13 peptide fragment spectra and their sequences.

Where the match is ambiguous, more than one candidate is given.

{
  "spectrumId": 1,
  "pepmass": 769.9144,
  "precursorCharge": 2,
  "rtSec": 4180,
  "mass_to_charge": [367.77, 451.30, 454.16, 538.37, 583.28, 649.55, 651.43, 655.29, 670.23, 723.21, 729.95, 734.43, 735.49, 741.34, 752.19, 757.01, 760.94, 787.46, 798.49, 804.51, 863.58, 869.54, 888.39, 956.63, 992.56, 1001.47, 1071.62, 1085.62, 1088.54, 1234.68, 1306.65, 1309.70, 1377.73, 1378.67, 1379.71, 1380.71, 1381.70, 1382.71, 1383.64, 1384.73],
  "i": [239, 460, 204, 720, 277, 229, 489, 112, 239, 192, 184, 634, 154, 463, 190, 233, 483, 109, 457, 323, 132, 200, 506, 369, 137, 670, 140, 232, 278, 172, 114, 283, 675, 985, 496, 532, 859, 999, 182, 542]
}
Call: [TMTpro]-C[Methylthio]ESAFLSK[TMTpro] (firm, 99%)
Modifications: a TMTpro tag on the N-terminus, methylthio (MMTS) blocking on C1 and a TMTpro tag on K8 | Chemical formula: C55[13C]14H113N11[15N]4O19S2 | Intensity explained: 41% | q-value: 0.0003 | Order not fixed by the main ion series: none
Identified fragments: y1+ 451.30, b1+ 454.16, y2+ 538.37, b2+ 583.28, y3+ 651.43, b3+ 670.23, b4+ 741.34, p-H2O++ 760.94, y4+ 798.49, y5+ 869.54, b5+ 888.39, y6+ 956.63, b6+ 1001.47, y7+ 1085.62, b7+ 1088.54

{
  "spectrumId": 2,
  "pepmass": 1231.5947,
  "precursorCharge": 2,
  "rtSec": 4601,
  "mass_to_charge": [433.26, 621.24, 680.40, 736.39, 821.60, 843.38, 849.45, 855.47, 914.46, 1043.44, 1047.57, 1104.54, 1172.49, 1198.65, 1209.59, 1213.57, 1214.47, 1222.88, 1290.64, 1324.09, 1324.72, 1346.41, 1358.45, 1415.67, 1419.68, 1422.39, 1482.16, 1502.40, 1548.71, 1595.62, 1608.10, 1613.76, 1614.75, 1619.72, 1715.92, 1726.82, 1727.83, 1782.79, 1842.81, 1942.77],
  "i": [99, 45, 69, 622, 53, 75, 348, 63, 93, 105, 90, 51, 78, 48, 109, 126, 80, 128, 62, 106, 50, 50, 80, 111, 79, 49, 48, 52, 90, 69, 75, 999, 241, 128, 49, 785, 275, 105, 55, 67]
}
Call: [TMTpro]-QSTDLPTGWEEAYTFEGAR (firm, 99%)
Modifications: a TMTpro tag on the N-terminus | Chemical formula: C103[13C]7H161N25[15N]2O37 | Intensity explained: 84% | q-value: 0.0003 | Order not fixed by the main ion series: P6-T7, T14-R19
Identified fragments: b1+ 433.26, b3+ 621.24, y6+ 680.40, b4+ 736.39, a5+ 821.60, y7+ 843.38, b5+ 849.45, y8+ 914.46, y9+ 1043.44, b7+ 1047.57, b8+ 1104.54, y10+ 1172.49, p-H2O++ 1222.88, b9+ 1290.64, y11+ 1358.45, y12+ 1415.67, b10+ 1419.68, b11+ 1548.71, y14-H2O+ 1595.62, y14+ 1613.76, y14+ 13C 1614.75, b12+ 1619.72, y15+ 1726.82, y15+ 13C 1727.83, b13+ 1782.79, y17+ 1942.77

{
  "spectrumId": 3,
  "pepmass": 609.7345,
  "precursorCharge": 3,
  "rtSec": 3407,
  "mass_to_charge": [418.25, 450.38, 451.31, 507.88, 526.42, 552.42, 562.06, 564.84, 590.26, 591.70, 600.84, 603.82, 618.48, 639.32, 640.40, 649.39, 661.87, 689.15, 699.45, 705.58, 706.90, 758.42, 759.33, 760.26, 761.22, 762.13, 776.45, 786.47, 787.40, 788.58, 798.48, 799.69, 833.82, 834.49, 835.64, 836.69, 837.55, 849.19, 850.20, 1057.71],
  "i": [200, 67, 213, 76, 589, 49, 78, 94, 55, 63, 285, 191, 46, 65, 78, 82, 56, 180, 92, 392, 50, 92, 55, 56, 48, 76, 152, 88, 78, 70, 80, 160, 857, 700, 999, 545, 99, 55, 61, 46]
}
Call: [TMTpro]-ISLSAPAK[TMTpro]K[TMTpro] (firm, 99%)
Modifications: a TMTpro tag on the N-terminus, a TMTpro tag on K8 and a TMTpro tag on K9 | Chemical formula: C65[13C]21H150N14[15N]6O21 | Intensity explained: 31% | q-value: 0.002 | Order not fixed by the main ion series: P6-K8
Identified fragments: b1+ 418.25, y1+ 451.31, y4++ 526.42, y5++ 562.06, a3+ 590.26, p-H2O+++ 603.82, b3+ 618.48, y7++ 661.87, b8++ 689.15, y8++ 705.58, b5-H2O+ 758.42, b5-H2O+ 13C 759.33, b5+ 776.45

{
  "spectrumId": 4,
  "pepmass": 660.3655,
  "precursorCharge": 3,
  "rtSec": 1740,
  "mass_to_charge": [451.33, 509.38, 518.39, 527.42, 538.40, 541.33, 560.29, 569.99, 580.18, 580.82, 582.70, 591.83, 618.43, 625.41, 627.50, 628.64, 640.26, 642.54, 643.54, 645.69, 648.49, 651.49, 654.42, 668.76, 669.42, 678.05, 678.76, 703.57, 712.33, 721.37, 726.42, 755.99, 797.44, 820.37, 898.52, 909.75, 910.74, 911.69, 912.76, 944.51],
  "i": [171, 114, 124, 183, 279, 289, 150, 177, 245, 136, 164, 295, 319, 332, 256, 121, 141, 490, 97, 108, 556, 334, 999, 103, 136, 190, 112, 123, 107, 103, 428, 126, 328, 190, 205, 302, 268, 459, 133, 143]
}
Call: [TMTpro]-SHSLSQHTATSSK[TMTpro] (firm, 99%)
Modifications: a TMTpro tag on the N-terminus and a TMTpro tag on K13 | Chemical formula: C71[13C]14H141N21[15N]4O28 | Intensity explained: 48% | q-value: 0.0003 | Order not fixed by the main ion series: S1-Q6
Identified fragments: y1+ 451.33, y7++ 518.39, y2+ 538.40, b7++ 541.33, b8++ 591.83, b9-H2O++ 618.43, y3+ 625.41, b9++ 627.50, p-H2O+++ 654.42, b10++ 678.05, b11++ 721.37, y4+ 726.42, b12-H2O++ 755.99, y5+ 797.44, y6+ 898.52, b6+ 944.51

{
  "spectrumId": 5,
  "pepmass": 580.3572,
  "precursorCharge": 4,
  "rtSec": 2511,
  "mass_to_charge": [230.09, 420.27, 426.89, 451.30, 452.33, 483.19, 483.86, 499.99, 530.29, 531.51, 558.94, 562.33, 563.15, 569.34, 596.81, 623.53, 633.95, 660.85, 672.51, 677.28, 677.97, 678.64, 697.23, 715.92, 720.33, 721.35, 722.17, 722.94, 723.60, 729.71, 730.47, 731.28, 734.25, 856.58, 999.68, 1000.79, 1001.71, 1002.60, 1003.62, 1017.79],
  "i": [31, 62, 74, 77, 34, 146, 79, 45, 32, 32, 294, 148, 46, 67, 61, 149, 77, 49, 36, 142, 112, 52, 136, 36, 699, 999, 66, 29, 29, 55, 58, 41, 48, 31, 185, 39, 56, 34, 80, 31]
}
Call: [TMTpro]-DK[TMTpro]IPEEK[TMTpro]DK[TMTpro] (firm, 99%)
Modifications: a TMTpro tag on the N-terminus, a TMTpro tag on K2, a TMTpro tag on K7 and a TMTpro tag on K9 | Chemical formula: C79[13C]28H180N16[15N]8O30 | Intensity explained: 17% | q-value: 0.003 | Order not fixed by the main ion series: P4-E6, K7-D8
Identified fragments: b1+ 420.27, b2++ 426.89, y1+ 451.30, b3++ 483.19, y3++ 499.99, b8+++ 623.53, b6++ 660.85, y6++ 677.28

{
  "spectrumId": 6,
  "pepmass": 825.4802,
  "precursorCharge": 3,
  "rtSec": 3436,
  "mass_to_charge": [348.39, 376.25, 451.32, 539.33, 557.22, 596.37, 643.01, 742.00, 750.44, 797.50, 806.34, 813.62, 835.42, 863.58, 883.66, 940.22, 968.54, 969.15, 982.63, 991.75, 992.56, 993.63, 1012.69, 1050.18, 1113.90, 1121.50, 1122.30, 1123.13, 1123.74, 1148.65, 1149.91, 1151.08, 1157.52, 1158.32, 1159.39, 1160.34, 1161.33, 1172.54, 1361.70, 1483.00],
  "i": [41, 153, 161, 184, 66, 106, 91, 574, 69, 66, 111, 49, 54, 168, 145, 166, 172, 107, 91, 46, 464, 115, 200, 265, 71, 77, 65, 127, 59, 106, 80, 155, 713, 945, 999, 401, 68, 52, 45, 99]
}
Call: [TMTpro]-AYGPGIEPTGNMVK[TMTpro]K[TMTpro] (firm, 99%)
Modifications: a TMTpro tag on the N-terminus, a TMTpro tag on K14 and a TMTpro tag on K15 | Chemical formula: C93[13C]21H187N21[15N]6O30S | Intensity explained: 44% | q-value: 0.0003 | Order not fixed by the main ion series: P4-G5, P8-T9, G10-N11
Identified fragments: a1+ 348.39, b1+ 376.25, y1+ 451.32, b2+ 539.33, b3+ 596.37, y6++ 643.01, y8++ 742.00, b5+ 750.44, y9-H2O++ 797.50, y9++ 806.34, y2+ 883.66, y12++ 940.22, y13++ 968.54, y3+ 982.63, b7+ 992.56, b7+ 13C 993.63, b14++ 1012.69, y14++ 1050.18, y4+ 1113.90, b11+ 1361.70, y8+ 1483.00

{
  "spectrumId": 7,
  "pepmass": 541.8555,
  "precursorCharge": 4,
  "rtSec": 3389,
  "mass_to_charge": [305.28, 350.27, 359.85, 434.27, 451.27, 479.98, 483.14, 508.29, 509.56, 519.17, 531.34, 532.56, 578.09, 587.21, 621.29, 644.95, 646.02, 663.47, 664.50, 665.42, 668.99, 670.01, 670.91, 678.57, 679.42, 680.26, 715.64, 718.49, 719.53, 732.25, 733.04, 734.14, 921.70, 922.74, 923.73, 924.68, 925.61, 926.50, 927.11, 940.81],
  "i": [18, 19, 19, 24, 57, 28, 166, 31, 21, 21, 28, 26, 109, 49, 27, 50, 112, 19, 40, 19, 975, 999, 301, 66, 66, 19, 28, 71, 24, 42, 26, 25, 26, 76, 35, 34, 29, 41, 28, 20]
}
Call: [TMTpro]-EITK[TMTpro]PLRPLGK[TMTpro] (good, 90%)
Modifications: a TMTpro tag on the N-terminus, a TMTpro tag on K4 and a TMTpro tag on K11 | Chemical formula: C81[13C]21H177N19[15N]6O24 | Intensity explained: 16% | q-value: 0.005 | Order not fixed by the main ion series: I2-L6
Identified fragments: y1+ 451.27, b7+++ 483.14, y2+ 508.29, y10+++ 578.09, y3+ 621.29, b6++ 646.02, y4+ 718.49, y4+ 13C 719.53

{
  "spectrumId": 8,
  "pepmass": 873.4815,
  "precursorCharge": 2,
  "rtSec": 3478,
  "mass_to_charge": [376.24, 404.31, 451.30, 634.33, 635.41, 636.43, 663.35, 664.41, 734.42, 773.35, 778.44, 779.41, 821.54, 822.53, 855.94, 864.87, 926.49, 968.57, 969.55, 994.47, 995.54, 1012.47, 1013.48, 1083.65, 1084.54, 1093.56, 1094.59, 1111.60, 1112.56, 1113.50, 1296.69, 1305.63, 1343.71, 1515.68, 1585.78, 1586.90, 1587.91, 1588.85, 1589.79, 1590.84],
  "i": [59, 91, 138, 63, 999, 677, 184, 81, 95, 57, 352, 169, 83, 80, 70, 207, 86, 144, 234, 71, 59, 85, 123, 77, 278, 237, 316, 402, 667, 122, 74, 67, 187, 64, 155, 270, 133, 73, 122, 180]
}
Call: [TMTpro]-VSGDDFSVPSK[TMTpro] (firm, 99%)
Modifications: a TMTpro tag on the N-terminus and a TMTpro tag on K11 | Chemical formula: C65[13C]14H126N14[15N]4O25 | Intensity explained: 43% | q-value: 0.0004 | Order not fixed by the main ion series: S2-D4, P9-S10
Identified fragments: a1+ 376.24, b1+ 404.31, y1+ 451.30, y3+ 635.41, b4+ 663.35, b4+ 13C 664.41, y4+ 734.42, b5+ 778.44, b5+ 13C 779.41, y5+ 821.54, y6+ 968.57, b7-H2O+ 994.47, b7+ 1012.47, y7+ 1083.65, b8-H2O+ 1093.56, b8+ 1111.60

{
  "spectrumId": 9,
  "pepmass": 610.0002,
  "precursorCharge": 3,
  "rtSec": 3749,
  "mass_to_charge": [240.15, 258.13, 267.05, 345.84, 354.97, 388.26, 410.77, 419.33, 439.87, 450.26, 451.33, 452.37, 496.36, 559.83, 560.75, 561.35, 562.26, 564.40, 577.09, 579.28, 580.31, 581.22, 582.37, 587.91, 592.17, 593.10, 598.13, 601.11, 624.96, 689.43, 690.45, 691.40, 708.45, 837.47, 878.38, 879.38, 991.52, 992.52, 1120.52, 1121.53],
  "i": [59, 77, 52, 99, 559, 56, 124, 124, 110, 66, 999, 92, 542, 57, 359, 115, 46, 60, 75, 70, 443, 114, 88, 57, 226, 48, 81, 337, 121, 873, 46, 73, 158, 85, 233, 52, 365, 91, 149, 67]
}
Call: [TMTpro]-SVEEEIEQEK[TMTpro] (firm, 99%)
Modifications: a TMTpro tag on the N-terminus and a TMTpro tag on K10 | Chemical formula: C66[13C]14H132N14[15N]4O29 | Intensity explained: 75% | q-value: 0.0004 | Order not fixed by the main ion series: S1-E5
Identified fragments: y3++ 354.97, y4++ 419.33, b5++ 439.87, y1+ 451.33, y1+ 13C 452.37, b6++ 496.36, b7++ 560.75, y2+ 580.31, y2+ 13C 581.22, b8++ 624.96, b9++ 689.43, y3-NH3+ 691.40, y3+ 708.45, y4+ 837.47, b5+ 878.38, b5+ 13C 879.38, b6+ 991.52, b6+ 13C 992.52, b7+ 1120.52, b7+ 13C 1121.53

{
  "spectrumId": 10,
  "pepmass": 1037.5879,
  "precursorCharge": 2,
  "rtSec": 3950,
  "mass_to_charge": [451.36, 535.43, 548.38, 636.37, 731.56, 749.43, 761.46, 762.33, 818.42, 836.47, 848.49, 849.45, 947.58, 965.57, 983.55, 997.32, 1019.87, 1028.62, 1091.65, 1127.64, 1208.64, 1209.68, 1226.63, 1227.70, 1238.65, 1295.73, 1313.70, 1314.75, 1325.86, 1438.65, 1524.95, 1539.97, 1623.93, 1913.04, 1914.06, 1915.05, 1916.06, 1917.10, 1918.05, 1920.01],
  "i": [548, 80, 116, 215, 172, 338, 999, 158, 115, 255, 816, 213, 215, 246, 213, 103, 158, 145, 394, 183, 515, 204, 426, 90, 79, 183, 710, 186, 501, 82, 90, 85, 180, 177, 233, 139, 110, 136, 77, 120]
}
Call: [TMTpro]-TETISFGSVSPGGVK[TMTpro] (firm, 99%)
Modifications: a TMTpro tag on the N-terminus and a TMTpro tag on K15 | Chemical formula: C80[13C]14H154N18[15N]4O29 | Intensity explained: 85% | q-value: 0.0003 | Order not fixed by the main ion series: T1-E2, G7-S8, P11-V14
Identified fragments: y1+ 451.36, b2+ 535.43, b3+ 636.37, b4-H2O+ 731.56, b4+ 749.43, y5+ 761.46, y5+ 13C 762.33, b5-H2O+ 818.42, b5+ 836.47, y6+ 848.49, y6+ 13C 849.45, y7+ 947.58, b6-H2O+ 965.57, b6+ 983.55, p-H2O++ 1028.62, y9+ 1091.65, b8+ 1127.64, b9-H2O+ 1208.64, b9-H2O+ 13C 1209.68, b9+ 1226.63, b9+ 13C 1227.70, y10+ 1238.65, b10-H2O+ 1295.73, b10+ 1313.70, b10+ 13C 1314.75, y11+ 1325.86, y13+ 1539.97, b14+ 1623.93

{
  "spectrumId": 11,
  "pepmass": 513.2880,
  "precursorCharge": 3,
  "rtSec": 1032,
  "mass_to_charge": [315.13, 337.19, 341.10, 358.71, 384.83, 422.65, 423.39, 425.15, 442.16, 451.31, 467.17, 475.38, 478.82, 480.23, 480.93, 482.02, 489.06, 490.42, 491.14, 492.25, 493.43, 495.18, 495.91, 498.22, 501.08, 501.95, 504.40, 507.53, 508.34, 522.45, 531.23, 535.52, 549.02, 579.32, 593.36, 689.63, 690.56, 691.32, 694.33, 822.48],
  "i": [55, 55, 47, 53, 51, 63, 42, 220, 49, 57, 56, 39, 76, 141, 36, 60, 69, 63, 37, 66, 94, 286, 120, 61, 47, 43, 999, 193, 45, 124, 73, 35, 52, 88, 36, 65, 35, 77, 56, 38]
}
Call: [TMTpro]-HHHQNEK[TMTpro] (firm, 98%)
Modifications: a TMTpro tag on the N-terminus and a TMTpro tag on K7 | Chemical formula: C54[13C]14H106N18[15N]4O18 | Intensity explained: 17% | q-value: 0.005 | Order not fixed by the main ion series: N5-E6
Identified fragments: b1+ 442.16, y1+ 451.31, y5++ or b5++ 480.23, p-H2O+++ 507.53, y6++ 549.02, b2+ 579.32, y3+ 694.33, y4+ 822.48

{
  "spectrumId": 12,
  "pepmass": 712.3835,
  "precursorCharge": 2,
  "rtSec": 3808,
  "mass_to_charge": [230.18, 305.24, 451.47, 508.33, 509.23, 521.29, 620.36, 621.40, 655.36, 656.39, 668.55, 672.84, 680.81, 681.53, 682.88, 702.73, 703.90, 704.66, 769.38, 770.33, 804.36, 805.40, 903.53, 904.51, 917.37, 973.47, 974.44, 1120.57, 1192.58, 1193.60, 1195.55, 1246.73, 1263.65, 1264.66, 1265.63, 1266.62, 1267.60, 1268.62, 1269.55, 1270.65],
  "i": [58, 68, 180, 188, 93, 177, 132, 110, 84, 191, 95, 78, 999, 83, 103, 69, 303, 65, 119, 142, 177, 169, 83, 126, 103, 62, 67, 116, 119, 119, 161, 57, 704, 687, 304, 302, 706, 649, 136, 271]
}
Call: [TMTpro]-SEVC[Methylthio]FGK[TMTpro] (good, 90%)
Modifications: a TMTpro tag on the N-terminus, methylthio (MMTS) blocking on C4 and a TMTpro tag on K7 | Chemical formula: C50[13C]14H104N10[15N]4O17S2 | Intensity explained: 14% | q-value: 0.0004 | Order not fixed by the main ion series: S1-E2
Identified fragments: y1+ 451.47, y2+ 508.33, b2+ 521.29, b3+ 620.36, y3+ 655.36, b4+ 769.38, y4+ 804.36, y5+ 903.53, b6+ 973.47

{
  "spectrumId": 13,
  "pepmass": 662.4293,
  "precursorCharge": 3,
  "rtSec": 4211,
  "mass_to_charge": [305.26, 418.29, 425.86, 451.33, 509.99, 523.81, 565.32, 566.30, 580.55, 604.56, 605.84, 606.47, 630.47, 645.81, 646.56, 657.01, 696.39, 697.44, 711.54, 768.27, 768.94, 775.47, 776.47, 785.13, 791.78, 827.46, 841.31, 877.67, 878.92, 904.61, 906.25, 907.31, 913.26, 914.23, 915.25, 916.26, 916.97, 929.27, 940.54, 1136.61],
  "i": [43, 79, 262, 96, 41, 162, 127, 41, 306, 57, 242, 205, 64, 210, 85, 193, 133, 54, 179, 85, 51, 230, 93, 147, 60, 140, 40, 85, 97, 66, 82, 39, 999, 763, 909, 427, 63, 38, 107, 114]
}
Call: [TMTpro]-VNFLK[TMTpro]PNLK[TMTpro] (good, 90%)
Modifications: a TMTpro tag on the N-terminus, a TMTpro tag on K5 and a TMTpro tag on K9 | Chemical formula: C75[13C]21H160N16[15N]6O21 | Intensity explained: 17% | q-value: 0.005 | Order not fixed by the main ion series: N2-L4, P6-N7
Identified fragments: y1+ 451.33, y5++ 604.56, b5++ 605.84, b6-H2O++ or b6-NH3++ 645.81, b7++ 711.54, b8++ 768.27, y4+ 775.47, y4+ 13C 776.47, y8++ 791.78

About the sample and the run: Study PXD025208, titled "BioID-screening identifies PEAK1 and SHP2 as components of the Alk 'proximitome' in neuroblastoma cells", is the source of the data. Sample organism: Homo sapiens. Conditions of this sample: strain: neuroblastoma cell line expressing inducible ALK-BirA*; material: cells; extract: streptavidin pull-down of biotinylated proteins. Digest: trypsin. Fragmentation by CID; spectra measured on Orbitrap Fusion Lumos. MS2 resolution: low (0.5 m/z tolerance).